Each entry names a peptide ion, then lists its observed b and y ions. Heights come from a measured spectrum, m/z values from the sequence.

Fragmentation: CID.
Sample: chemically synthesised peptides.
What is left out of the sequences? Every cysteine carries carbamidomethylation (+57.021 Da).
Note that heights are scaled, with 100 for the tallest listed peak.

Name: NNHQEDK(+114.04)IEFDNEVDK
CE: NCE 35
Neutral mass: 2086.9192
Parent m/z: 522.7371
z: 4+
> 181.108 [2.00] y3^2
> 183.580 [3.00] b3^2
> 229.093 [5.00] b2
> 245.629 [4.00] y4^2
> 247.609 [2.00] b4^2
> 262.140 [27.00] y2
> 302.650 [21.00] y5^2
> 312.130 [11.00] b5^2
> 327.478 [5.00] b7^3
> 360.164 [13.00] y6^2
> 361.208 [100.00] y3
> 365.172 [8.00] b8^3
> 366.152 [6.00] b3
> 369.644 [13.00] b6^2
> 408.186 [28.00] b9^3
> 433.698 [39.99] y7^2
> 457.209 [28.00] b10^3
> 489.232 [24.00] y11^3
> 490.251 [77.00] y4
> 490.713 [47.00] b7^2
> 494.211 [18.01] b4
> 495.552 [87.01] b11^3
> 498.219 [24.00] y8^2
> 532.246 [4.00] y12^3
> 533.566 [21.00] b12^3
> 547.255 [43.99] b8^2
> 554.761 [30.00] y9^2
> 574.932 [9.00] y13^3
> 576.580 [39.99] b13^3
> 604.294 [81.98] y5
> 609.603 [11.00] b14^3
> 611.776 [50.98] b9^2
> 620.618 [27.00] y14^3
> 623.253 [7.00] b5
> 647.945 [13.00] b15^3
> 658.633 [68.02] y15^3
> 675.830 [31.01] y10^2
> 685.310 [27.00] b10^2
> 719.321 [40.99] y6
> 733.344 [28.00] y11^2
> 738.280 [9.00] b6
> 742.824 [41.99] b11^2
> 797.865 [4.00] y12^2
> 799.845 [21.00] b12^2
> 864.366 [15.00] b13^2
> 866.389 [21.00] y7
> 995.432 [3.00] y8

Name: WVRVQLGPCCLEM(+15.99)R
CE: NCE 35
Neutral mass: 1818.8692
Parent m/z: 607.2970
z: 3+
> 282.644 [1.00] y4^2
> 286.155 [3.00] b2
> 322.154 [8.00] y2
> 335.195 [2.00] b5^2
> 362.659 [5.00] y5^2
> 391.737 [9.00] b6^2
> 420.248 [15.00] b7^2
> 442.256 [8.00] b3
> 451.197 [18.99] y3
> 468.774 [6.00] b8^2
> 491.201 [100.00] y7^2
> 519.712 [58.98] y8^2
> 541.325 [7.00] b4
> 548.790 [14.00] b9^2
> 564.281 [15.00] y4
> 576.254 [23.00] y9^2
> 628.805 [9.00] b10^2
> 640.283 [5.00] y10^2
> 669.383 [16.00] b5
> 685.347 [15.00] b11^2
> 689.817 [4.00] y11^2
> 724.312 [26.00] y5
> 749.868 [8.00] b12^2
> 767.868 [38.99] y12^2
> 782.467 [34.01] b6
> 817.402 [10.00] y13^2
> 823.386 [12.00] b13^2
> 839.489 [43.99] b7
> 884.342 [7.00] y6
> 981.395 [23.00] y7
> 1038.417 [12.00] y8
> 1096.572 [2.00] b9
> 1151.501 [2.00] y9

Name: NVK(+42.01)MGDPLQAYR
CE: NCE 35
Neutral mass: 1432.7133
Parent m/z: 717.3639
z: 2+
> 214.119 [1.00] b2
> 338.182 [13.00] y2
> 374.211 [4.00] y6^2
> 384.224 [50.98] b3
> 409.219 [20.00] y3
> 431.725 [3.00] y7^2
> 460.235 [1.00] y8^2
> 515.265 [22.00] b4
> 537.278 [12.00] y4
> 572.286 [7.00] b5
> 610.808 [100.00] y10^2
> 630.308 [1.00] b11^2
> 650.362 [2.00] y5
> 660.342 [9.00] y11^2
> 687.313 [66.99] b6
> 747.415 [56.01] y6
> 784.366 [1.00] b7
> 862.442 [15.00] y7
> 897.450 [9.00] b8
> 919.463 [83.01] y8
> 1025.508 [15.00] b9
> 1050.504 [71.00] y9
> 1096.546 [15.00] b10
> 1220.609 [21.00] y10
> 1259.609 [18.99] b11

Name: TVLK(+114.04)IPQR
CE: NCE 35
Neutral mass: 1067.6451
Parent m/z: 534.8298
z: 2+
> 175.119 [2.00] y1
> 201.123 [9.00] b2
> 303.178 [1.00] y2
> 314.207 [4.00] b3
> 378.230 [3.00] y5^2
> 400.230 [58.01] y3
> 434.772 [100.00] y6^2
> 484.306 [3.00] y7^2
> 513.314 [29.00] y4
> 556.345 [12.00] b4
> 669.429 [36.01] b5
> 755.452 [17.00] y5
> 766.482 [1.00] b6
> 868.536 [20.00] y6
> 894.541 [3.00] b7

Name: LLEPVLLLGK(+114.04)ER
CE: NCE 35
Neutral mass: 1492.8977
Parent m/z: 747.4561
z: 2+
> 227.175 [7.00] b2
> 304.162 [5.00] y2
> 356.218 [9.00] b3
> 453.271 [1.00] b4
> 471.790 [2.00] y7^2
> 521.324 [1.00] y8^2
> 546.299 [15.00] y3
> 552.339 [10.00] b5
> 569.851 [93.02] y9^2
> 603.321 [100.00] y4
> 634.372 [36.01] y10^2
> 660.400 [1.00] b11^2
> 665.423 [26.00] b6
> 690.914 [8.00] y11^2
> 716.405 [58.98] y5
> 778.507 [26.00] b7
> 829.489 [42.99] y6
> 891.591 [34.01] b8
> 942.573 [24.00] y7
> 948.613 [7.00] b9
> 1041.641 [4.00] y8
> 1138.694 [70.02] y9
> 1190.751 [4.00] b10
> 1267.737 [8.00] y10
> 1319.793 [4.00] b11

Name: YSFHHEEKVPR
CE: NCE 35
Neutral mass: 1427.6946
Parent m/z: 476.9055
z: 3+
> 136.589 [5.00] y2^2
> 175.119 [4.00] y1
> 250.171 [3.00] y4^2
> 251.103 [10.00] b2
> 268.119 [1.00] b4^2
> 272.172 [18.99] y2
> 314.692 [16.00] y5^2
> 371.240 [18.99] y3
> 379.214 [4.00] y6^2
> 398.171 [4.00] b3
> 401.169 [4.00] b6^2
> 447.743 [30.00] y7^2
> 465.691 [35.01] b7^2
> 499.335 [13.00] y4
> 516.273 [33.01] y8^2
> 529.738 [7.00] b8^2
> 535.230 [4.00] b4
> 579.272 [6.00] b9^2
> 589.807 [64.01] y9^2
> 628.378 [8.00] y5
> 633.323 [100.00] y10^2
> 672.289 [5.00] b5
> 757.420 [6.00] y6
> 801.331 [14.00] b6
> 894.479 [10.00] y7
> 930.374 [3.00] b7

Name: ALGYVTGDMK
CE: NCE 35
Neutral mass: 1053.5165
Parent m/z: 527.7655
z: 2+
> 185.128 [15.00] b2
> 242.150 [6.00] b3
> 278.153 [10.00] y2
> 393.180 [2.00] y3
> 405.213 [18.01] b4
> 435.705 [5.00] y8^2
> 450.202 [14.00] y4
> 492.247 [6.00] y9^2
> 504.282 [18.01] b5
> 551.249 [27.00] y5
> 605.329 [9.00] b6
> 650.318 [49.00] y6
> 662.351 [3.00] b7
> 777.378 [10.00] b8
> 813.381 [9.00] y7
> 870.403 [100.00] y8
> 908.418 [3.00] b9

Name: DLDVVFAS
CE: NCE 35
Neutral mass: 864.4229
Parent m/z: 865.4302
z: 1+
> 344.145 [3.00] b3
> 423.224 [9.00] y4
> 443.214 [7.00] b4
> 542.282 [24.00] b5
> 637.319 [2.00] y6
> 689.350 [36.01] b6
> 750.403 [2.00] y7
> 760.388 [100.00] b7

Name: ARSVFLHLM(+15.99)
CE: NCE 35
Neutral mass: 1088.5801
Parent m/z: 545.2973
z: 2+
> 166.053 [4.00] y1
> 279.137 [13.00] y2
> 406.232 [100.00] b7^2
> 414.246 [3.00] b4
> 416.196 [11.00] y3
> 462.774 [68.02] b8^2
> 529.280 [4.00] y4
> 561.314 [7.00] b5
> 674.398 [37.01] b6
> 676.349 [3.00] y5
> 811.457 [31.01] b7
> 862.449 [2.00] y7
> 924.541 [7.00] b8

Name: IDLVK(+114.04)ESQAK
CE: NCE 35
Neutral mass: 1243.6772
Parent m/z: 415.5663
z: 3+
> 147.113 [3.00] y1
> 173.608 [2.00] y3^2
> 217.124 [1.00] y4^2
> 218.150 [4.00] y2
> 229.118 [25.00] b2
> 281.645 [4.00] y5^2
> 342.202 [36.01] b3
> 346.208 [5.00] y3
> 402.714 [95.02] y6^2
> 406.729 [7.00] b6^2
> 433.241 [25.00] y4
> 441.271 [18.01] b4
> 450.245 [3.00] b7^2
> 452.248 [29.00] y7^2
> 508.790 [100.00] y8^2
> 514.275 [2.00] b8^2
> 549.793 [3.00] b9^2
> 562.283 [32.01] y5
> 566.304 [66.99] y9^2
> 683.409 [4.00] b5
> 804.421 [4.00] y6

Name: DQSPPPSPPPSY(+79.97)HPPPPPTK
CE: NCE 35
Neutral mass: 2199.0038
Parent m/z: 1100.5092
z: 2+
> 442.266 [1.00] y4
> 539.319 [6.00] y5
> 622.283 [1.00] b6
> 636.372 [4.00] y6
> 697.829 [2.00] y12^2
> 709.315 [8.00] b7
> 733.424 [18.01] y7
> 734.301 [2.00] b13^2
> 746.355 [16.00] y13^2
> 789.871 [2.00] y14^2
> 838.398 [4.00] y15^2
> 870.483 [1.00] y8
> 879.880 [1.00] b16^2
> 886.924 [34.01] y16^2
> 935.450 [100.00] y17^2
> 978.966 [11.00] y18^2
> 1027.456 [4.00] b19^2
> 1042.996 [7.00] y19^2
> 1297.598 [3.00] y11
> 1394.650 [5.00] y12
> 1467.594 [12.00] b13
> 1491.703 [49.00] y13
> 1564.647 [2.00] b14
> 1578.735 [3.00] y14
> 1675.788 [3.00] y15
> 1772.841 [2.00] y16